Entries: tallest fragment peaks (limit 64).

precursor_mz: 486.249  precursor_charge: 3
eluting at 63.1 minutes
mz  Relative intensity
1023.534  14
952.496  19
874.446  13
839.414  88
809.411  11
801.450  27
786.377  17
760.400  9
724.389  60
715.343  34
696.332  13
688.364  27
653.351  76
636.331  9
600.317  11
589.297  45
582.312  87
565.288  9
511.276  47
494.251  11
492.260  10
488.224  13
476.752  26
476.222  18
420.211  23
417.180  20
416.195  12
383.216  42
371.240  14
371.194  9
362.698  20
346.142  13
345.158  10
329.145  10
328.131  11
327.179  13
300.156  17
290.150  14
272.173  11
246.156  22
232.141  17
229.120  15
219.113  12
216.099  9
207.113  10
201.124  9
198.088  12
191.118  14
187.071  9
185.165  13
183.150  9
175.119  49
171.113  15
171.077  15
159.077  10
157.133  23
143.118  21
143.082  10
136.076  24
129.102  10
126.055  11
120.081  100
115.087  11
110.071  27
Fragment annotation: 175.12 y1 +R, 246.16 y2 +A, 383.22 y3 +H, 511.28 y4 +Q, 582.31 y5 +A, 653.35 y6 +A, 327.18 y6++, 724.39 y7 +A, 362.70 y7++, 839.41 y8 +D, 420.21 y8++, 952.50 y9 +L, 476.75 y9++, 1023.53 y10 +A, 216.10 b2 +QS, 494.25 y4-NH3, 565.29 y5-NH3, 198.09 b2-H2O, 345.16 b3-H2O, 346.14 b3-NH3, 416.20 b4-H2O, 417.18 b4-NH3, 600.32 b6-H2O, 715.34 b7-H2O, 786.38 b8-H2O, 115.09 internal-AA-CO, 143.08 internal-AA, 159.08 internal-DA-CO, 187.07 internal-DA, 191.12 internal-FA-CO, 201.12 internal-LD-CO, 219.11 internal-FA, 229.12 internal-LD, 290.15 internal-FAA, 300.16 internal-ALD, 329.15 internal-DAAA, 371.19 internal-AALD, 110.07 Imm-H, 120.08 Imm-F
Likeliest peptide: QSFAALDAAAQHAR
Assignment confidence: confident
Formula: C62H97N21O20
Explained intensity: 72%
Bond coverage: 11 of 13
Protein match: Probable hercynylcysteine sulfoxide lyase (egtE, O69668)
Protein positions: 38-51
Observed mass: 1455.725 Da
Order not shown by the fragments: Q1-S2, F3-A4

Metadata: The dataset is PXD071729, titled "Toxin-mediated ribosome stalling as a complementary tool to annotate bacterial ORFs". The sample comes from Mycobacterium tuberculosis H37Rv. Enzyme used for proteolysis: trypsin. Spectrometer: Orbitrap Eclipse.